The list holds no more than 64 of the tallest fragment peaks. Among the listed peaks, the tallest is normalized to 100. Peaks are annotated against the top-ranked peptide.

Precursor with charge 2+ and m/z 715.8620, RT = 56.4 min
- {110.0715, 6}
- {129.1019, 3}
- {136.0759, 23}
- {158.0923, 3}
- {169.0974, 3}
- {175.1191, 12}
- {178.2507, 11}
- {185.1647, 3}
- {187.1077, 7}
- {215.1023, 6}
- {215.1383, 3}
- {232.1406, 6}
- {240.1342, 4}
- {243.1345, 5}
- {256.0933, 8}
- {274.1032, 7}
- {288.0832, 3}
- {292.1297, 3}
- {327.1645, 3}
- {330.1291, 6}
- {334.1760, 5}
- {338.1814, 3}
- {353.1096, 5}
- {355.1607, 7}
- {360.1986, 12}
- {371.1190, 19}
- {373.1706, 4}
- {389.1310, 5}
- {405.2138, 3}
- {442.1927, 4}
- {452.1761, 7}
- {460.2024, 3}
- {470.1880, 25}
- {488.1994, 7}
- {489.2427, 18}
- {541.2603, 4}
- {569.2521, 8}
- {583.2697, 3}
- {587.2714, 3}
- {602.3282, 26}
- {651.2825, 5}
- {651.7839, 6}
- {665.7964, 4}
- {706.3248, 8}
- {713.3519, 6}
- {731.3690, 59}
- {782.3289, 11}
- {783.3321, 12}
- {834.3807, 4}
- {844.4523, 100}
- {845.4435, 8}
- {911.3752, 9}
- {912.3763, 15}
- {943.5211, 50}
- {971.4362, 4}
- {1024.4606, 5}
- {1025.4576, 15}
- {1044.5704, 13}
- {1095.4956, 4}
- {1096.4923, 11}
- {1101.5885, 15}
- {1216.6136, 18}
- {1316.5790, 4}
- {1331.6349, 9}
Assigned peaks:
- y1 +R, 175.1191
- y2 +G, 232.1406
- y3 +Q, 360.1986
- y4 +E, 489.2427
- y5 +I, 602.3282
- y6 +E, 731.3690
- y7 +I, 844.4523
- y8 +V, 943.5211
- y9 +T, 1044.5704
- y10 +G, 1101.5885
- y11 +D, 1216.6136
- y12 +D, 1331.6349
- b2 +VD, 215.1023
- b3 +D, 330.1291
- b5 +GT, 488.1994
- b6 +V, 587.2714
- y1-NH3, 158.0923
- y6-H2O, 713.3519
- b5-H2O, 470.1880
- b6-H2O, 569.2521
- a2, 187.1077
- a5, 460.2024
- IE-CO internal, 215.1383
- IE internal, 243.1345
- DGT-H2O internal, 256.0933
- DGT internal, 274.1032
- DDG internal, 288.0832
- DGTV internal, 373.1706
- DDGT internal, 389.1310
Peptide candidates:
- VDDGTVIEIEQGR - almost certain, 99%
Theoretical neutral mass: 1429.7049 Da | Precursor error: +3.2 ppm | Intensity explained: 65% | Neutral mass: 1429.709 Da | Order not fixed by the main ion series: none
Probable co-eluting peptide: LGYALEGEEEYR (2+, m/z 714.84): b3 334.1760, y2 338.1814, b4 405.2138, y6 782.3289, y7 911.3752, y8 1024.4606, y9 1095.4956

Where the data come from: The sample analysed here came from Moorella thermoacetica ATCC 39073. The sample: strain: ATCC 39073. Proteins were subjected to digestion with trypsin. How were the spectra acquired? On Orbitrap Fusion Lumos, using HCD.